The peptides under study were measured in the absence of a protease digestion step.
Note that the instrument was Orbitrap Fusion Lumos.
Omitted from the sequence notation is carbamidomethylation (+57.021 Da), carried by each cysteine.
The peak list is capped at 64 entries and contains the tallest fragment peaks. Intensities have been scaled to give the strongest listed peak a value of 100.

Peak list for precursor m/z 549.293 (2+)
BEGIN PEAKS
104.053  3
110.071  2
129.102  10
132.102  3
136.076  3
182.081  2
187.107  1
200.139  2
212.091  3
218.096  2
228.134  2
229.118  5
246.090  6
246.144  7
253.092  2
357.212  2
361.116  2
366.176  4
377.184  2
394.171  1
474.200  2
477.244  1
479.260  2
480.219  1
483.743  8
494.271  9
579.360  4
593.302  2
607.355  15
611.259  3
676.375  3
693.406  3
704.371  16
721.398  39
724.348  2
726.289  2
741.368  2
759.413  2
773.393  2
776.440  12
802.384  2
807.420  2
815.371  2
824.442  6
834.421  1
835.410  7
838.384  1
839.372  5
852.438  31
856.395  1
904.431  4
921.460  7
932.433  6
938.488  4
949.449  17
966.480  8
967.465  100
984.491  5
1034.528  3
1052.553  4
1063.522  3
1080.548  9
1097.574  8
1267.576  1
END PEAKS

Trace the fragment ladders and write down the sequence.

From precursor m/z 549.293 and charge 2+, the neutral mass comes to 1096.571 Da.

The y-ion series, read from the C-terminus, with a start of 19.018 (water plus a proton):
y1 132.102: +113.084 = L/I
y2 246.144: +114.042 = N
y3 377.184: +131.040 = M
y 741.368: +364.184 = residues left unassigned
y 856.395: +115.027 = D
Spacing between the final y ion and MH+: 241.18 = a gap that could be K + L/I

Start at 1.007 (a proton) and follow the b series from the N-terminus:
b 357.212: +356.205 = residues left unassigned
b 494.271: +137.059 = H
b 607.355: +113.084 = L/I
b 721.398: +114.043 = N
b 852.438: +131.040 = M
b 966.480: +114.042 = N
What is left from the last b ion to MH+ less water: 113.09 = L/I

These singly charged ions give only part of the sequence: [gap 241.18]DHLNMNL. Any L could be I.

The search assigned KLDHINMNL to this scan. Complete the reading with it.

241.18 Da is KL, whose residues add up to 241.179.
The whole peptide comes to 1096.570 Da, against 1096.571 measured.

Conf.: 0.99
Peak labels: 104.053 -> imm. M; 110.071 -> imm. H; 132.102 -> y1+; 218.096 -> internal NM-CO; 228.134 -> y2-H2O+; 229.118 -> y2-NH3+; 246.090 -> internal NM; 246.144 -> y2+; 253.092 -> internal DH; 357.212 -> b3+; 366.176 -> internal LDH; 377.184 -> y3+; 474.200 -> y4-NH3+; 477.244 -> b4-NH3+; 479.260 -> internal LDHI; 480.219 -> internal DHIN; 483.743 -> b8++; 494.271 -> b4+; 579.360 -> a5+; 607.355 -> b5+; 693.406 -> a6+; 704.371 -> b6-NH3+; 721.398 -> b6+; 724.348 -> y6-NH3+; 741.368 -> y6+; 824.442 -> a7+; 834.421 -> b7-H2O+; 835.410 -> b7-NH3+; 838.384 -> y7-H2O+; 839.372 -> y7-NH3+; 852.438 -> b7+; 856.395 -> y7+; 938.488 -> a8+; 949.449 -> b8-NH3+; 966.480 -> b8+; 1097.574 -> precursor+